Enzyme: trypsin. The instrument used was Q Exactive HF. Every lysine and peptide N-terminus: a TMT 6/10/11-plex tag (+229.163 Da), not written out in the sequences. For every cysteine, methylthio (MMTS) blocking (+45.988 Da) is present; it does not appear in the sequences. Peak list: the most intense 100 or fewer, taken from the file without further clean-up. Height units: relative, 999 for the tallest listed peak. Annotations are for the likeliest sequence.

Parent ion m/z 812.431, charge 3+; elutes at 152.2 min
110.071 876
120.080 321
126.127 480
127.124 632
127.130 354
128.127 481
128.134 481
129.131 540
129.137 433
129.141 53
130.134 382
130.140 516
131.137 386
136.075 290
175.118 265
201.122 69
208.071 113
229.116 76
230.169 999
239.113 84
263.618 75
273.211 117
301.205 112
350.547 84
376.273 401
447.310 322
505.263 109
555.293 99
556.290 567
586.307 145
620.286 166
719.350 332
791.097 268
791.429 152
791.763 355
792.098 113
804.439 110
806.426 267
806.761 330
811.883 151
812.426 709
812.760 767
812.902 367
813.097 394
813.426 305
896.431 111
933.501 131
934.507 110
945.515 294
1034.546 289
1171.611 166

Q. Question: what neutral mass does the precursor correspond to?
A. The calculation (m/z − 1.00728) × 3 returns 2434.271 Da.

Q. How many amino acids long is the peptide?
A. The peptide has 18 residues.

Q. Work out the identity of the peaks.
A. 110.07 imm(H), 126.13 tag reporter, 127.12 tag reporter, 127.13 tag reporter, 128.13 tag reporter, 128.13 tag reporter, 129.13 tag reporter, 129.14 tag reporter, 129.14 tag reporter, 130.13 tag reporter, 130.14 tag reporter, 131.14 tag reporter, 136.08 imm(Y), 230.17 cleaved tag, 239.11 int. HT, 273.21 a1+, 301.21 b1+, 376.27 y1+, 447.31 y2+, 505.26 b3+, 556.29 b4-CH4SO+, 586.31 y8++, 620.29 b4+, 719.35 b5-CH4SO+, 791.10 precursor-CH4SO+++, 791.43 precursor-CH4SO+++ 13C, 791.76 precursor-CH4SO+++ 13C2, 792.10 precursor-CH4SO+++ 13C3, 806.43 precursor-H2O+++, 806.76 precursor-H2O+++ 13C, 812.43 precursor+++, 812.76 precursor+++ 13C, 813.10 precursor+++ 13C2, 813.43 precursor+++ 13C3, 896.43 b6+, 933.50 y6+, 934.51 y6+ 13C, 945.52 b7-CH4SO+, 1034.55 y7+, 1171.61 y8+

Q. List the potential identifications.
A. AM(ox)GDYLIVGVHTDEEIAK
Certainty: almost certain, 99%